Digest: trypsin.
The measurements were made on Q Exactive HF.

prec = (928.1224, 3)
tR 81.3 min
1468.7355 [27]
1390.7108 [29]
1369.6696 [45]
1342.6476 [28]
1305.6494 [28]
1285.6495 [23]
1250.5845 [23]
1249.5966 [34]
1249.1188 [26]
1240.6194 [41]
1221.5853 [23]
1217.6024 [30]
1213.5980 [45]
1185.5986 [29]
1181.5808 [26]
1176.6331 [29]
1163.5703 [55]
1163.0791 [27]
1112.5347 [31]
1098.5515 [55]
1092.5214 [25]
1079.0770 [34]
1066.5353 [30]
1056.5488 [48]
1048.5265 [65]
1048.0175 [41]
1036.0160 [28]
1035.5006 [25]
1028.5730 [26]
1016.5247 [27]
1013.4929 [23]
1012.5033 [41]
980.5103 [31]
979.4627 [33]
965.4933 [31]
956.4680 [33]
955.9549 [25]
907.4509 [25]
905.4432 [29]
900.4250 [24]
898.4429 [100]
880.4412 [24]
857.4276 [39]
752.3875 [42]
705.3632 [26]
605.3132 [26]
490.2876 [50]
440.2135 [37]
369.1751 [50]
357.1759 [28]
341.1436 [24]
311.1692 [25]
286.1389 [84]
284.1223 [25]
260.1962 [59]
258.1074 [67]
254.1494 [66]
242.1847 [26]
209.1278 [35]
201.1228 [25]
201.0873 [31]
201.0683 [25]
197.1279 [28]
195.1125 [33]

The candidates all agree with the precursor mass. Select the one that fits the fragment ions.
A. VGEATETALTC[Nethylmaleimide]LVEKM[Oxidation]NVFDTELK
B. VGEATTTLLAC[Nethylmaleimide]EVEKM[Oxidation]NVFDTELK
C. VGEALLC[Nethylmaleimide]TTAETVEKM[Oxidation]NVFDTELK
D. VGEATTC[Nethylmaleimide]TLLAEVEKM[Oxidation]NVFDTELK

The answer is VGEATETALTC[Nethylmaleimide]LVEKM[Oxidation]NVFDTELK, option A. Match counts for b and y ions: 19 for A, 15 for B, 14 for C and 15 for D.

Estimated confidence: high, 99%
Fragment matches: 242.18 (y2-H2O), 258.11 (internal GEA), 260.20 (y2), 286.14 (b3), 357.18 (b4), 440.21 (b5-H2O), 490.29 (y4), 605.31 (y5), 752.39 (y6), 900.43 (b16-H2O^2), 905.44 (y14^2), 955.95 (y15^2), 965.49 (y8), 980.51 (y16-CH4SO^2), 1012.50 (y16^2), 1048.02 (y17^2), 1048.53 (y9-CH4SO), 1098.55 (y18^2), 1112.53 (y9), 1163.08 (y19^2), 1176.63 (y10-CH4SO), 1213.60 (y20^2), 1240.62 (y10), 1249.12 (y21^2), 1369.67 (y11), 1468.74 (y12)